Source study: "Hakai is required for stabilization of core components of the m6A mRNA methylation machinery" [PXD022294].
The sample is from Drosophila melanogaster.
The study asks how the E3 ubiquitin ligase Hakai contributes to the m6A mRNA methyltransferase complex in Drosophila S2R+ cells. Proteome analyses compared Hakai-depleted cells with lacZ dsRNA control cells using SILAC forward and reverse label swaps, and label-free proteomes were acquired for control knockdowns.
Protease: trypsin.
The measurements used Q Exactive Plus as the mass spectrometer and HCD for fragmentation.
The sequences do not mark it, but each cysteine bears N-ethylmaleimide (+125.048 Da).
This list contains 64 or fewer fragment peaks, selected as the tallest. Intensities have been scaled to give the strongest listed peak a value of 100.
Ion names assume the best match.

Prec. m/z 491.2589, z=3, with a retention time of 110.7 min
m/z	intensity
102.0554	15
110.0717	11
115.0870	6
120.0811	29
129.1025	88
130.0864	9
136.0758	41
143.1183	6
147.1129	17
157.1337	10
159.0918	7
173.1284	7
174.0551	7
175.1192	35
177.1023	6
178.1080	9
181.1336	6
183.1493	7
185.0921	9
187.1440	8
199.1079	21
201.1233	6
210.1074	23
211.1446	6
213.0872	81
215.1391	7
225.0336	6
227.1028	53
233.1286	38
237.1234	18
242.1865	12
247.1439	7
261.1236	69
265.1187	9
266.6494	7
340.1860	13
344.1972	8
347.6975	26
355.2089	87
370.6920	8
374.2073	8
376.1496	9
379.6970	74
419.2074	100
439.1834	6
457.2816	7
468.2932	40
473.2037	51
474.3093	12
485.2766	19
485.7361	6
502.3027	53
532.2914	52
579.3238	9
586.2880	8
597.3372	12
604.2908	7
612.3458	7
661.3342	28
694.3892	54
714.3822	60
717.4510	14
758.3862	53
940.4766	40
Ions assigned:
ion	m/z
y1	175.1192
y3	419.2074
y3(2+)	210.1074
y4	532.2914
y4(2+)	266.6494
y5	661.3342
y6	758.3862
y6(2+)	379.6970
y8(2+)	485.7361
b2	242.1865
b4	502.3027
b6	714.3822
b8	940.4766
y3-CH4SO	355.2089
y3-CH4SO(2+)	178.1080
y4-CH4SO	468.2932
y5-CH4SO	597.3372
y6-CH4SO	694.3892
y6-CH4SO(2+)	347.6975
y6-H2O(2+)	370.6920
b4-NH3	485.2766
a4	474.3093
internal-PEL	340.1860
internal-LPY	374.2073
internal-YPD	376.1496
internal-PDPE	439.1834
internal-PYPD	473.2037
imm(E)	102.0554
imm(Y)	136.0758
Best match: KLPYPDPELPM[Oxidation]R [0.99]
Modified residues: oxidation on M11; Calculated monoisotopic mass: 1470.7541 Da; Error: +0.5 ppm; Matched intensity: 61%; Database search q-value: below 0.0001; Protein: Ubiquitin carboxyl-terminal hydrolase (Usp5, Q9VZU7); Species: Drosophila melanogaster; Observed mass: 1470.755 Da